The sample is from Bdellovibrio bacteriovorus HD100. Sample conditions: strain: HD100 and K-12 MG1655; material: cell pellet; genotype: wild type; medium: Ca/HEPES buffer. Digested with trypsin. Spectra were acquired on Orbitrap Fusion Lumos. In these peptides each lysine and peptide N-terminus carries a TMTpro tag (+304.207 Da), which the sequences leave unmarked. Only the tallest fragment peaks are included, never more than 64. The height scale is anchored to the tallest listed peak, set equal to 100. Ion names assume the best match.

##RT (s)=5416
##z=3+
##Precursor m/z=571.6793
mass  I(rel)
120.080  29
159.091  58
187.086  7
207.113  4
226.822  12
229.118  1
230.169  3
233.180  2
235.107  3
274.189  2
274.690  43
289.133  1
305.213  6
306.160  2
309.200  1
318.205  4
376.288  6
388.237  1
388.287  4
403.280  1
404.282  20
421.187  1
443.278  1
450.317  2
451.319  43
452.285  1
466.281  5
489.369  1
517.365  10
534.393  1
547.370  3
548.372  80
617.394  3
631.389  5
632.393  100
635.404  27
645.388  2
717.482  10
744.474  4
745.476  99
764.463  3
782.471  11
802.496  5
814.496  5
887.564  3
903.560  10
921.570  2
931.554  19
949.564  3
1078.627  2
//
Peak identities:
- 451.319: y1
- 548.372: y2
- 274.690: y2 2+
- 635.404: y3
- 318.205: y3 2+
- 782.471: y4
- 404.282: b1
- 517.365: b2
- 632.393: b3
- 745.476: b4
- 931.554: b5
- 1078.627: b6
- 617.394: y3-H2O
- 309.200: y3-H2O 2+
- 764.463: y4-H2O
- 376.288: a1
- 489.369: a2
- 717.482: a4
- 903.560: a5
- 207.113: int(FS-CO)
- 229.118: int(ID)
- 235.107: int(FS)
- 421.187: int(WFS)
- 120.080: F immonium
- 159.091: W immonium
- 305.213: tag ion
Call: VIDLWFSPK
Confidence in the match: very high, 99%
Monoisotopic mass: 1712.0158 Da
Intensity explained: 89%
Bond coverage: 8 of 8
From protein: EF-hand domain-containing protein (Bd2723, Q6MJP7)
Protein's organism: Bdellovibrio bacteriovorus
Order taken from the database: none